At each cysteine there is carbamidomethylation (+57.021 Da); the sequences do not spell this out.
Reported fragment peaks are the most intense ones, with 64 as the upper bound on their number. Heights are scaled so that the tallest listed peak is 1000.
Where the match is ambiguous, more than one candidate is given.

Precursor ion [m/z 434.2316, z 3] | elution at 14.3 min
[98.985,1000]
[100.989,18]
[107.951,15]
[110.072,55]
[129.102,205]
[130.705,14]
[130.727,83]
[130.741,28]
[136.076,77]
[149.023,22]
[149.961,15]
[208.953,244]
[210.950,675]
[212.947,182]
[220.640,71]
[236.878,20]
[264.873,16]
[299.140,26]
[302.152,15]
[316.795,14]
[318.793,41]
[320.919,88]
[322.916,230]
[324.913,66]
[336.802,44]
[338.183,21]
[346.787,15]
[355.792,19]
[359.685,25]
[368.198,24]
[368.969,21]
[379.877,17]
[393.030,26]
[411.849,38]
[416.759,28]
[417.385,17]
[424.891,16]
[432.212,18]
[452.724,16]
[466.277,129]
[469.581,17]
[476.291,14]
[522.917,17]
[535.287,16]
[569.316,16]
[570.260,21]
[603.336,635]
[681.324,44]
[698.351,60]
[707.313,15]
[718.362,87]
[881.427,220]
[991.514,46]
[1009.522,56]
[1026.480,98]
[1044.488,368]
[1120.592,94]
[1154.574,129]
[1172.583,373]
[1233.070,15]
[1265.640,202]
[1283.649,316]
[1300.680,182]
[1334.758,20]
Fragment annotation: {"y2 +RY": 338.18, "y3 +K": 466.28, "y4 +H": 603.34, "y5 +D": 718.36, "y5++": 359.69, "y6 +Y": 881.43, "y7 +Y": 1044.49, "y8 +K": 1172.58, "b2++ +KK": 129.10, "b5 +YYD": 698.35, "y6-H2O++": 432.21, "y7-H2O": 1026.48, "y8-H2O": 1154.57, "b5-NH3": 681.32, "parent": 1300.68, "int KYYD": 570.26, "immonium H": 110.07, "immonium Y": 136.08}
Peptide call: KKYYDHKRY (confidence 0.99)
PTMs: none
Intensity explained: 41%
Cleavages seen: 7 of 8
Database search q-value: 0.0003
Precursor neutral mass: 1299.673 Da
Order not shown by the fragments: R8-Y9

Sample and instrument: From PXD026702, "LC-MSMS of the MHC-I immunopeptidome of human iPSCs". The sample is from Homo sapiens. Measurement was carried out with no protease digestion. For these measurements the instrument was Q Exactive HF.